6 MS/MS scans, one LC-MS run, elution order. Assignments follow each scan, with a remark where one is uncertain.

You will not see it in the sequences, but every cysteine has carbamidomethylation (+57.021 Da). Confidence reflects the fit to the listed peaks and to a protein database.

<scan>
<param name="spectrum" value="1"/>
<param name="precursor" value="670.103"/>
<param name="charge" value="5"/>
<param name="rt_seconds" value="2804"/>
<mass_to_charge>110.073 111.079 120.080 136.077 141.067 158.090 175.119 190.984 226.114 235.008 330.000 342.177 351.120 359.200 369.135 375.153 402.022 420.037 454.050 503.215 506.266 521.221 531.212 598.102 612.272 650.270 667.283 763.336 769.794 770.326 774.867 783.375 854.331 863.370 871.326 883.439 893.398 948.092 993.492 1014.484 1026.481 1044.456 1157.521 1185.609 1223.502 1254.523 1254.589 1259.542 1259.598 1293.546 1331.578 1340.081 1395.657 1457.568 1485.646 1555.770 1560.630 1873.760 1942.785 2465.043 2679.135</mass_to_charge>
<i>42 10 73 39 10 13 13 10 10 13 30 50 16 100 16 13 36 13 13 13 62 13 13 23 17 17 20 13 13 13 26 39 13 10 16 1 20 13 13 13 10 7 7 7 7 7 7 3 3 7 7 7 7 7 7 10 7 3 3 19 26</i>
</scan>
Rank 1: CAHHNNHHDGLMNFIHRDEEVNYFPSR
Confidence in the match: probable
Chemical formula: C143H204N48O43S2
Theoretical neutral mass: 3345.4693 Da
Order not shown by the fragments: C1-H3, H4-H7, H8-D9, G10-L11, M12-I15, H16-E20, P25-S26
Peaks accounted for: 110.073 is Imm-H | 120.080 is Imm-F | 136.077 is Imm-Y | 158.090 is y1-17 | 175.119 is y1 | 342.177 is y3-17 | 351.120 is b3-18 | 359.200 is y3 | 369.135 is b3 | 375.153 is b9(3+) | 503.215 is int(HHNN) | 506.266 is y4 | 774.867 is y12(2+) | 783.375 is y6 | 871.326 is b7 | 893.398 is b22(3+) | 993.492 is y8-18 | 1293.546 is b11 | 1485.646 is b24-18(2+) | 2465.043 is b20

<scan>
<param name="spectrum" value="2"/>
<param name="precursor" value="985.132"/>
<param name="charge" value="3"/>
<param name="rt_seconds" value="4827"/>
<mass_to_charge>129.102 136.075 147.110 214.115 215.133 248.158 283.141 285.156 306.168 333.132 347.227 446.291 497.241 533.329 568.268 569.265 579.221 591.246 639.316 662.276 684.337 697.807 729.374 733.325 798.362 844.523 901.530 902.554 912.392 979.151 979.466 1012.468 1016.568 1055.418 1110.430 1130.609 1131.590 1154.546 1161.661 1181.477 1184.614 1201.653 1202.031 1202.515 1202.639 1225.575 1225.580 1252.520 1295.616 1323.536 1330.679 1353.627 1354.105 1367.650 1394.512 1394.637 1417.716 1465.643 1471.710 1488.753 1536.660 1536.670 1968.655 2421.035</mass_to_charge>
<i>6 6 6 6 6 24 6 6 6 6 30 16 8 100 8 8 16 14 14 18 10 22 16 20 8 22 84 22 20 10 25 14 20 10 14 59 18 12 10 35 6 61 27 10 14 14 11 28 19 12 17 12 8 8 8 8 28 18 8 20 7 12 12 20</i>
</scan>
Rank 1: AAS[+79.9663]PTASASGSAAAAAAAASEANDGPTLSVVTK
Confidence in the match: likely
Close rivals: AASPT[+79.9663]ASASGSAAAAAAAASEANDGPTLSVVTK, unlikely; AASPTAS[+79.9663]ASGSAAAAAAAASEANDGPTLSVVTK, unlikely; AASPTASASGS[+79.9663]AAAAAAAASEANDGPTLSVVTK, unlikely
Peaks accounted for under the best match: 129.102 is y1-18 | 248.158 is y2 | 285.156 is int(AAAA) | 347.227 is y3 | 446.291 is y4 | 533.329 is y5 | 568.268 is b7-98 | 579.221 is b6 | 639.316 is b8-98 | 844.523 is y8 | 901.530 is y9 | 979.466 is precursor-17(3+) | 1012.468 is b13-98 | 1016.568 is y10 | 1110.430 is b13 | 1130.609 is y11 | 1154.546 is b15-98 | 1181.477 is b14 | 1184.614 is y12-17 | 1201.653 is y12 | 1225.580 is b16-98 | 1252.520 is b15 | 1323.536 is b16 | 1330.679 is y13 | 1367.650 is b18-98 | 1417.716 is y14 | 1465.643 is b18 | 1471.710 is y15-17 | 1488.753 is y15 | 1536.670 is b19 | 2421.035 is b28

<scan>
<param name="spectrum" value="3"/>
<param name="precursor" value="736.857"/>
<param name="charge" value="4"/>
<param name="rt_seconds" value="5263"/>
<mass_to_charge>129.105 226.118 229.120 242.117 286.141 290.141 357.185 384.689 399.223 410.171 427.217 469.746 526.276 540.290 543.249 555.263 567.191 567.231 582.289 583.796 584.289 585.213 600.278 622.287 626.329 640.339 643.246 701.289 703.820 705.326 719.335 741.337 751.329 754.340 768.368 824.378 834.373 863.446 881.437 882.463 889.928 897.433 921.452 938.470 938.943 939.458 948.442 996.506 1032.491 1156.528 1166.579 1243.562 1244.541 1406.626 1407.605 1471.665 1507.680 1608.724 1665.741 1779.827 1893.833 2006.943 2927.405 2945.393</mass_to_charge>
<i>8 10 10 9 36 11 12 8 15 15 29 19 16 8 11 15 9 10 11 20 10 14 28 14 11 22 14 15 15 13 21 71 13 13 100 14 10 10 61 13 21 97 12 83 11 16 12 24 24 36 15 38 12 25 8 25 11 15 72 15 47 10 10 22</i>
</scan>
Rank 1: GGNKGEGPAIGIDLGTTYSCVGVWQHDR
Confidence in the match: confident
Chemical formula: C126H194N38O42S
Theoretical neutral mass: 2943.3934 Da
Order not shown by the fragments: G1-K4, G5-E6, P8-A9, G22-V23, Q25-H26, D27-R28
Peaks accounted for: 226.118 is int(GPA) | 229.120 is int(ID) | 286.141 is int(GID) | 290.141 is y2 | 357.185 is b4 | 384.689 is b9(2+) | 399.223 is int(IGID) | 410.171 is y3-17 | 469.746 is b11(2+) | 526.276 is b12(2+) | 543.249 is b6 | 555.263 is y4 | 567.231 is int(WQHD) | 583.796 is b13(2+) | 600.278 is b7 | 622.287 is y10(2+) | 640.339 is b14(2+) | 703.820 is y11(2+) | 741.337 is y5 | 751.329 is b9-17 | 754.340 is y12(2+) | 768.368 is b9 | 824.378 is y14-18(2+) | 863.446 is b10-18 | 881.437 is b10 | 889.928 is y15(2+) | 897.433 is y7 | 921.452 is b11-17 | 938.470 is b11 | 996.506 is y8 | 1032.491 is y18(2+) | 1156.528 is y9 | 1166.579 is b13 | 1243.562 is y10 | 1406.626 is y11 | 1507.680 is y12 | 1608.724 is y13 | 1665.741 is y14 | 1893.833 is y16 | 2006.943 is y17

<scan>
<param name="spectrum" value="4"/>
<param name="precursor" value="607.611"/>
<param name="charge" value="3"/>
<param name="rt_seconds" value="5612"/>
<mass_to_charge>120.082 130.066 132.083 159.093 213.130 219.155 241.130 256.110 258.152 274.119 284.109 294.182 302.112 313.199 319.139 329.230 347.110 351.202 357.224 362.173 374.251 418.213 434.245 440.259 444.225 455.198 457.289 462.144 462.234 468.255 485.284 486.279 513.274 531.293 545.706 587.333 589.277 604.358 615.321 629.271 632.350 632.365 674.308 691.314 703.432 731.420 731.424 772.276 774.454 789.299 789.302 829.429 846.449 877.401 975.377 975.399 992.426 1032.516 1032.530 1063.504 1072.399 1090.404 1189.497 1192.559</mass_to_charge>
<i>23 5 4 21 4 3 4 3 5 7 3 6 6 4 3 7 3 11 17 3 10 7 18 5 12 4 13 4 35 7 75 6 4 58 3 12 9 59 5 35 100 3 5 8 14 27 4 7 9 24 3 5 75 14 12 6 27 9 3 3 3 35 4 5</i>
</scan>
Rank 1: RTVQFVDWCPT[+79.9663]GFK
Confidence in the match: confident
Chemical formula: C80H118N21O24PS
Theoretical neutral mass: 1819.8117 Da
Order not shown by the fragments: R1-T2, P10-T11, F13-K14
Peaks accounted for: 120.082 is Imm-F | 159.093 is Imm-W | 241.130 is b2-17 | 258.152 is b2 | 274.119 is int(DW-28) | 294.182 is y2 | 302.112 is int(DW) | 329.230 is a3 | 351.202 is y3 | 357.224 is b3 | 362.173 is int(FVD) | 434.245 is y4-98 | 457.289 is a4 | 462.144 is int(DWC) | 468.255 is b4-17 | 485.284 is b4 | 531.293 is y5-98 | 545.706 is y8(2+) | 604.358 is a5 | 615.321 is b5-17 | 629.271 is y5 | 632.350 is b5 | 691.314 is y6-98 | 731.420 is b6 | 772.276 is y6-17 | 789.299 is y6 | 829.429 is b7-17 | 846.449 is b7 | 877.401 is y7-98 | 975.377 is y7 | 992.426 is y8-98 | 1032.530 is b8 | 1072.399 is y8-18 | 1090.404 is y8 | 1192.559 is b9

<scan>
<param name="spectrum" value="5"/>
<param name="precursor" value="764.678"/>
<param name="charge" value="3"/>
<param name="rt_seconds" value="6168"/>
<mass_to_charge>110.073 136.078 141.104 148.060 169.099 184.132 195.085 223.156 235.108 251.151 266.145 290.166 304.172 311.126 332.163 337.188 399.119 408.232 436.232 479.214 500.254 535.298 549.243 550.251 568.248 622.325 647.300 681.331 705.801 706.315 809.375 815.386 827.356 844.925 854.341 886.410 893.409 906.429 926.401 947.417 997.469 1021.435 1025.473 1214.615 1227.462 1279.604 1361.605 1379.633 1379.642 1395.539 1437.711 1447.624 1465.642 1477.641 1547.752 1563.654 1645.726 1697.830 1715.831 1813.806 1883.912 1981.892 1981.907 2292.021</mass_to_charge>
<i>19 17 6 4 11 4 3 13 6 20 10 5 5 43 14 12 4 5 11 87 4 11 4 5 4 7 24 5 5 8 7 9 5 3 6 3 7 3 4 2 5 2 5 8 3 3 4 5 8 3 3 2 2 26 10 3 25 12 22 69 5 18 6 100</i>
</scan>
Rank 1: HLGGAVSSS[+79.9663]QHHGAAPAPAPAYE
Confidence in the match: possible
Close rivals: HLGGAVSS[+79.9663]SQHHGAAPAPAPAYE, possible; HLGGAVS[+79.9663]SSQHHGAAPAPAPAYE, unlikely
Peaks accounted for under the best match: 110.073 is Imm-H | 136.078 is Imm-Y | 148.060 is y1 | 169.099 is int(AP) | 223.156 is a2 | 235.108 is int(AY) | 251.151 is b2 | 290.166 is b3-18 | 311.126 is y2 | 332.163 is int(PAY) | 337.188 is int(APAP) | 408.232 is a5 | 436.232 is b5 | 479.214 is y4 | 500.254 is int(PAPAY) | 535.298 is b6 | 550.251 is y5 | 622.325 is b7 | 647.300 is y6 | 815.386 is y8 | 906.429 is b10-98 | 947.417 is b20-17(2+) | 1021.435 is y21(2+) | 1379.642 is b15-98 | 1477.641 is b15 | 1547.752 is b17-98 | 1645.726 is b17 | 1715.831 is b19-98 | 1813.806 is b19 | 1883.912 is b21-98 | 1981.907 is b21 | 2292.021 is precursor

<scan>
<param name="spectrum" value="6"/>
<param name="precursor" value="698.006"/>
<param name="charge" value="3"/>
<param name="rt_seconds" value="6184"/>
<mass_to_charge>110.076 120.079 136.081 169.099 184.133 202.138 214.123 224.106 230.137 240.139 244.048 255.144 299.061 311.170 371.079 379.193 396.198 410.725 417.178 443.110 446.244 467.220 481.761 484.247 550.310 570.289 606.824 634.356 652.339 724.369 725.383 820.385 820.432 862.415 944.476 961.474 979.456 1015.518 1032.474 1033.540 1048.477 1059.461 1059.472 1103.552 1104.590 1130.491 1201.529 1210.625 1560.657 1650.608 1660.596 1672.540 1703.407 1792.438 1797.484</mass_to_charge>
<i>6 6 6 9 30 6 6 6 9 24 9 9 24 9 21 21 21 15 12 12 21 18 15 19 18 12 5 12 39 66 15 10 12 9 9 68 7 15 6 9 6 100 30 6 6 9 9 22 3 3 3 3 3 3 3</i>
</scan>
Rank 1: QAAAAAPAPAAAAPAS[+79.9663]PGGGPSPR
Confidence in the match: probable
Chemical formula: C86H139N28O31P
Theoretical neutral mass: 2090.9899 Da
Order not shown by the fragments: Q1-A6, P7-A8, P9-A10, P14-S16, P17-G18, G19-R24
Peaks accounted for: 255.144 is y2-17 | 311.170 is int(AAAP) | 467.220 is b6-17 | 484.247 is b6 | 570.289 is y6 | 652.339 is b8 | 724.369 is y8 | 820.432 is b10 | 944.476 is b12-18 | 961.474 is y11-98 | 1015.518 is b13-18 | 1033.540 is b13 | 1059.461 is y11 | 1103.552 is y13-98 | 1130.491 is y12 | 1201.529 is y13

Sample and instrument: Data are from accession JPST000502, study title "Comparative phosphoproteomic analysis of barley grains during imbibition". Conditions of this sample: organism: Hordeum vulgare; strain: Golden Promise; material: embryo; extract: phosphopeptide enrichment (HAMMOC, titania). Digestion enzyme: trypsin. Instrument | TripleTOF 5600.